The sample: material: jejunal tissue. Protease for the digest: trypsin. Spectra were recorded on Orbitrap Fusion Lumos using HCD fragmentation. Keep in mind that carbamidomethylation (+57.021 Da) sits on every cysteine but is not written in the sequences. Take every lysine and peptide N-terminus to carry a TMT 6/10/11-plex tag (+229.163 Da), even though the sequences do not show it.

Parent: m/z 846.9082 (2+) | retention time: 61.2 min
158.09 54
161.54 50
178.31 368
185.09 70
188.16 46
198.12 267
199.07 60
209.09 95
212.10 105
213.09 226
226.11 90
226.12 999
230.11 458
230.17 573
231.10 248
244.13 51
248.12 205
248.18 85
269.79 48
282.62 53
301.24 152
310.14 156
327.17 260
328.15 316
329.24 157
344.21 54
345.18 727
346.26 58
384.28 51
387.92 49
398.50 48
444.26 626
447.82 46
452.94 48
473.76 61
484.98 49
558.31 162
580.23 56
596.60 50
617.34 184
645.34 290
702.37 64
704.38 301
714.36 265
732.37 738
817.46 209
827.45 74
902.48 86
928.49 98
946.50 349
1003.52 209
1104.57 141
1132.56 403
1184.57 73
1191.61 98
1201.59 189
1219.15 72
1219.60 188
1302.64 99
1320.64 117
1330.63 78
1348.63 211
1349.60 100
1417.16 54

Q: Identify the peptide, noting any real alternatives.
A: VDNSSLTGESEPQT (prob. 99%)

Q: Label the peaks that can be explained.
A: int PQ = 226.12, b5+ = 732.37, y3+ = 345.18, b2+ = 444.26, intact tag = 230.17, y2-H2O+ = 230.11, b9+ = 1132.56, b7+ = 946.50, y3-NH3+ = 328.15, a5+ = 704.38, b4+ = 645.34, int PQ-CO = 198.12, b5-H2O+ = 714.36, y3-H2O+ = 327.17, y2-NH3+ = 231.10, b11+ = 1348.63, b8+ = 1003.52, y2+ = 248.12, b10-H2O+ = 1201.59, b10+ = 1219.60, a4+ = 617.34, b3+ = 558.31, b1+ = 329.24, a1+ = 301.24, a9+ = 1104.57, a11+ = 1320.64, a10+ = 1191.61, b7-H2O+ = 928.49, b11-H2O+ = 1330.63, b6-H2O+ = 827.45

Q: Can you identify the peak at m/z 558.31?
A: m/z 558.31 = b3+; the first 3 residues (VDN), charge 1+.

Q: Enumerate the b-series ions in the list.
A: b1, b2, b3, b4, b5, b7, b8, b9, b10 and b11.

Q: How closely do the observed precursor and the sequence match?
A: -2.0 ppm, based on a calculated m/z of 846.9099.